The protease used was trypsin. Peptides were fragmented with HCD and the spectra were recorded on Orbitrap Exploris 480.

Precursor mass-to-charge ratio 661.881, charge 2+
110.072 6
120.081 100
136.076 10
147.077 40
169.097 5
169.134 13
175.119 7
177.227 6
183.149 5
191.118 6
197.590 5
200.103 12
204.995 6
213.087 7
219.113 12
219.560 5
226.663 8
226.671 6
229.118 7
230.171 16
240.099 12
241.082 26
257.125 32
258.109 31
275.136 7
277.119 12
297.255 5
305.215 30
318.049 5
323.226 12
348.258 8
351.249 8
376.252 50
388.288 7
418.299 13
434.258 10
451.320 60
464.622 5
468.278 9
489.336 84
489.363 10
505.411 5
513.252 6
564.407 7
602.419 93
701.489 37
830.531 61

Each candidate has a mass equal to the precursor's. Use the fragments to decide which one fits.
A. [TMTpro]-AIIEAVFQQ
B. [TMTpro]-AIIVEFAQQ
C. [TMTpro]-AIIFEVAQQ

Option B.

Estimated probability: 0.99
Ion assignments: 120.081 (imm F), 147.077 (y1), 191.118 (internal FA-CO), 200.103 (internal AQ), 219.113 (internal FA), 229.118 (internal VE), 257.125 (y2-H2O), 258.109 (y2-NH3), 275.136 (y2), 277.119 (internal EF), 305.215 (tag ion), 348.258 (a1), 376.252 (b1), 489.336 (b2), 602.419 (b3), 701.489 (b4), 830.531 (b5)